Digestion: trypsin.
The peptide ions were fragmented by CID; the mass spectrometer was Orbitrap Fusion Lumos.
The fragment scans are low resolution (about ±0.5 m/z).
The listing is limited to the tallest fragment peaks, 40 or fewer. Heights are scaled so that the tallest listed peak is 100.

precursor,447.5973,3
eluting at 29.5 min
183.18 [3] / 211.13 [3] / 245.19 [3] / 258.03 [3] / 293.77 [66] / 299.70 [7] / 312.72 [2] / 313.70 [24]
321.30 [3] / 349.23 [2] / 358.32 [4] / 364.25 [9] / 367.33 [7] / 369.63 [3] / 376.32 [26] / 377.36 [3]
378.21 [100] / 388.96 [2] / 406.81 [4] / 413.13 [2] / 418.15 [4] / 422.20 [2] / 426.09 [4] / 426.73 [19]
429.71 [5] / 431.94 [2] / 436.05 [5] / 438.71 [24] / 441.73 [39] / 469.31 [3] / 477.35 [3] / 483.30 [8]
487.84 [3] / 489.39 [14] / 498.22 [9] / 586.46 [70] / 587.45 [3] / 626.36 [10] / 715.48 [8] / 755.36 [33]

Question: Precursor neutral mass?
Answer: Taking the proton mass 1.00728 off the m/z and then multiplying by 3 gives 1339.770 Da.

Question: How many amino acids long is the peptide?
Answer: The peptide is 7 residues long.

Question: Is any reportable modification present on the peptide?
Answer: Yes, it is modified: a TMT 6/10/11-plex tag on the N-terminus and a TMT 6/10/11-plex tag on K7.

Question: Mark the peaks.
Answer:
y2++: 245.19
y3++: 293.77
b3++: 313.70
b1+: 367.33
y1+: 376.32
y1+ isotope: 377.36
b4++: 378.21
y5++: 422.20
b5++: 426.73
precursor-H2O+++: 441.73
b6++: 483.30
y6++: 487.84
y2+: 489.39
b2+: 498.22
y3+: 586.46
y3+ isotope: 587.45
b3+: 626.36
y4+: 715.48
b4+: 755.36

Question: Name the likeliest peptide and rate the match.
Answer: (+229.16)-HMQEPLK(+229.16)
Estimated confidence: 99%
Could also be: none found

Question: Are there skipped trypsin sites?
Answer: There are none.

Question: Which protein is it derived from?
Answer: Microtubule-associated protein 1A (MAP1A, P78559), residues 684 to 690.

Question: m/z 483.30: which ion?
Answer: The signal at m/z 483.30 is annotated b6++: the first 6 residues (HMQEPL), charge 2+.